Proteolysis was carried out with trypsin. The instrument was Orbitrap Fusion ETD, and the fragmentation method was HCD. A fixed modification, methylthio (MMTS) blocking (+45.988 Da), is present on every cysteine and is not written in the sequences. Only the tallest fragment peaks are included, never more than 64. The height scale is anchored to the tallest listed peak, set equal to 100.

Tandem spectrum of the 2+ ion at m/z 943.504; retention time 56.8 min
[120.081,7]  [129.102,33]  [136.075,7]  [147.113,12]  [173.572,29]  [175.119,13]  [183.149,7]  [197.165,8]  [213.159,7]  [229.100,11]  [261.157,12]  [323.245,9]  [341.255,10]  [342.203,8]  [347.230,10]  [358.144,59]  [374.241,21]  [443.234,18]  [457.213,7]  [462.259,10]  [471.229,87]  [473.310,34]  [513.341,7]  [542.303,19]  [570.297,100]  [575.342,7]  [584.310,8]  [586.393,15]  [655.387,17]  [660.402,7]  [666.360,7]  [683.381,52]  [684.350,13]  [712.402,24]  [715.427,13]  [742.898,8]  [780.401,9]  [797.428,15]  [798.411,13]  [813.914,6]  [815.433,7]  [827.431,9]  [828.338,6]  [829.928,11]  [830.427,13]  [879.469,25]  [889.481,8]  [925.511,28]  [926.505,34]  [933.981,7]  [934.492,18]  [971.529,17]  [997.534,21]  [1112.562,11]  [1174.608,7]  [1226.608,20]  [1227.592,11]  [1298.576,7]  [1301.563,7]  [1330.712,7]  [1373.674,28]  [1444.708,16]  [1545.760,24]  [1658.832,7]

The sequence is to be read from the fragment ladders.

Precursor: m/z 943.504; charge: 2+; neutral mass: 1884.993 Da.

y ladder, read from the C-terminal end, beginning with water plus a proton (19.018):
y1 147.113: +128.095 = K
y3 347.230: +200.117 = a gap consistent with L/I + S, or T + V
y4 462.259: +115.029 = D
y5 575.342: +113.083 = L/I
y6 712.402: +137.060 = H
y7 827.431: +115.029 = maybe D
y9 997.534: +170.103 = a gap consistent with A + V, or G + L/I
y10 1112.562: +115.028 = D
y11 1226.608: +114.046 = N
y12 1373.674: +147.066 = F
y13 1444.708: +71.034 = A
y14 1545.760: +101.052 = T
y15 1658.832: +113.072 = L/I
From the final y ion to the full peptide (MH+): 227.17 = a gap consistent with K + V

The b ladder begins at 1.007 (a proton) and is read from the N-terminus:
b ion 341.255: +340.248 = unidentified residues
b ion 513.341: +172.086 = a gap consistent with A + T
b ion 889.481: +376.140 = unidentified residues
b ion 1174.608: +285.127 = a gap consistent with E + R

What the steps support is [227.17 Da]LTAFND[170.103 Da][115.029 Da]HLD[200.117 Da]K; they leave the rest open. L stands for leucine or isoleucine, which have the same mass.

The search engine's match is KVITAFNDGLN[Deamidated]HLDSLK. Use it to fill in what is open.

227.17 Da is KV, whose residues add up to 227.163.
170.103 Da is GL, whose residues add up to 170.106.
115.029 Da is N[Deamidated], whose residues add up to 115.027.
200.117 Da is SL, whose residues add up to 200.116.
Its calculated mass is 1884.995 Da, and the precursor gives 1884.993.

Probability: 99%
Identified fragments: 120.081 = Imm-F, 129.102 = y1-H2O, 147.113 = y1, 323.245 = b3-H2O, 341.255 = b3, 347.230 = y3, 462.259 = y4, 513.341 = b5, 575.342 = y5, 712.402 = y6, 813.914 = b15^2+, 827.431 = y7, 829.928 = y15^2+, 830.427 = y15^2+ isotope, 879.469 = y16^2+, 889.481 = b8, 934.492 = parent-H2O^2+, 997.534 = y9, 1112.562 = y10, 1174.608 = b11, 1226.608 = y11, 1373.674 = y12, 1444.708 = y13, 1545.760 = y14, 1658.832 = y15